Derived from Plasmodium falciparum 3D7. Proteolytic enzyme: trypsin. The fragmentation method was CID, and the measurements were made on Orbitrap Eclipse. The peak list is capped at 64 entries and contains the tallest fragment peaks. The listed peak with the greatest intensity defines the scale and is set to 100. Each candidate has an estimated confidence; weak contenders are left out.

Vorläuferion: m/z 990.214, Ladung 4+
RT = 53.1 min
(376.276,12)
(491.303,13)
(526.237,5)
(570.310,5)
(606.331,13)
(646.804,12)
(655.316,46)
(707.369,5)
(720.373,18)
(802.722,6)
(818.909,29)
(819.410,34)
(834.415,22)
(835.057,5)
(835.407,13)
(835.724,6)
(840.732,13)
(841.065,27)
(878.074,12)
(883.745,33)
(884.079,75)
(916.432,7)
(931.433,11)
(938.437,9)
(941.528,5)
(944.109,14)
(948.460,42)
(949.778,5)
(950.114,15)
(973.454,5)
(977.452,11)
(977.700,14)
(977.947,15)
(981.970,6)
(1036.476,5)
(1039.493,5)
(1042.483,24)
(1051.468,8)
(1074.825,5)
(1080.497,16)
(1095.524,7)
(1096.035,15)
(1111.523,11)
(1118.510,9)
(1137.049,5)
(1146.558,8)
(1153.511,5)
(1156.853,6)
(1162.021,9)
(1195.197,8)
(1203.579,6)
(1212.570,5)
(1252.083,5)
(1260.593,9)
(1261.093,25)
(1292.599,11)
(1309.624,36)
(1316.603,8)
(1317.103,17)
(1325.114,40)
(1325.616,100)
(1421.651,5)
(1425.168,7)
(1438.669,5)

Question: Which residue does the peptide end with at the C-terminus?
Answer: Lysine (K)

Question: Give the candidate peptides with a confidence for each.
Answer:
1. (tmt)-NPEHNDDNNK(tmt)PNDNLTNDEPTYNNNDDK(tmt) (firm)

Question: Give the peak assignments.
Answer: 1325.616 [b19++ iso1] | 884.079 [b19+++ iso1] | 655.316 [y9++] | 948.460 [y6] | 1325.114 [b19++] | 1309.624 [y9] | 819.410 [b10++ iso1] | 883.745 [b19+++] | 818.909 [b10++] | 841.065 [b18+++ iso1] | 1261.093 [b18++ iso1] | 834.415 [y5] | 720.373 [y4] | 1317.103 [b19-NH3++ iso1] | 1096.035 [b15++ iso1] | 950.114 [b21+++ iso1] | 606.331 [y3] | 491.303 [y2] | 840.732 [b18+++] | 646.804 [y9-NH3++] | 376.276 [y1] | 1111.523 [y7] | 931.433 [y6-NH3] | 1292.599 [y9-NH3] | 1260.593 [b18++] | 1316.603 [b19-NH3++] | 1051.468 [b7] | 1095.524 [b15++] | 981.970 [b13++] | 973.454 [b13-NH3++] | 1252.083 [b18-NH3++] | 1438.669 [y10] | 570.310 [b3] | 526.237 [b7++] | 707.369 [b4] | 949.778 [b21+++] | 1212.570 [y8] | 1421.651 [y10-NH3] | 1137.049 [b16-H2O++]

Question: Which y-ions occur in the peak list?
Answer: y1, y2, y3, y4, y5, y6, y7, y8, y9 and y10.

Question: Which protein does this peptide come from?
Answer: 26S proteasome regulatory subunit RPN2, putative (PF3D7_1466300, Q8IKH3), residues 386 to 413.

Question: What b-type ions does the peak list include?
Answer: b3, b4, b7, b10, b13, b15, b18, b19 and b21.